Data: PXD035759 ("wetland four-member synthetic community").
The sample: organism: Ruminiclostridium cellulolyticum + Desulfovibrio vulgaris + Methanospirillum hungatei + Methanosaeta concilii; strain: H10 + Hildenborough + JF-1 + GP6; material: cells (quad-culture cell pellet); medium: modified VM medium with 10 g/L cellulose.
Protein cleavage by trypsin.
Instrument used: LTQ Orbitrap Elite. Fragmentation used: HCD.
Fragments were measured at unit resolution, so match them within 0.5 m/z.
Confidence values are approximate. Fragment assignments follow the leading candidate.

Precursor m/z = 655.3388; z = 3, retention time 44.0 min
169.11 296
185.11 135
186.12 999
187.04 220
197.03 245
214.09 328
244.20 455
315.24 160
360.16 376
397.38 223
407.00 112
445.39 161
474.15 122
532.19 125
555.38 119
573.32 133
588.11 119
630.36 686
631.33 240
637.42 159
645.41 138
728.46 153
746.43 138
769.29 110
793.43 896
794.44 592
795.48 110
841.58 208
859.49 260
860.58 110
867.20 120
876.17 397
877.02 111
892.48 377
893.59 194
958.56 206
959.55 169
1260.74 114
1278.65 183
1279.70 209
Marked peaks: y2+ +PK (244.20); y3+ +A (315.24); y6+ +GEE (630.36); y7+ +Y (793.43); y7++ (397.38); y8+ +V (892.48); y12+ (1278.65); y16++ (876.17); b2+ +NV (214.09); y16-H2O++ (867.20); b2-NH3+ (197.03); a2+ (186.12); b5-H2O+ or y5-H2O+ (555.38); y5+ or b5+ (573.32); y6+ M+1 (631.33); y7+ M+1 (794.44); y8+ M+1 (893.59)
Interpretation: NVPVYLDGTLVYGEEAPK (99%)
PTMs: none | Calculated mass: 1962.9939 Da | Precursor error: +0.4 ppm | Residues whose order the peaks leave open: N1-V2, P3-L6, D7-L10, G13-E15, P17-K18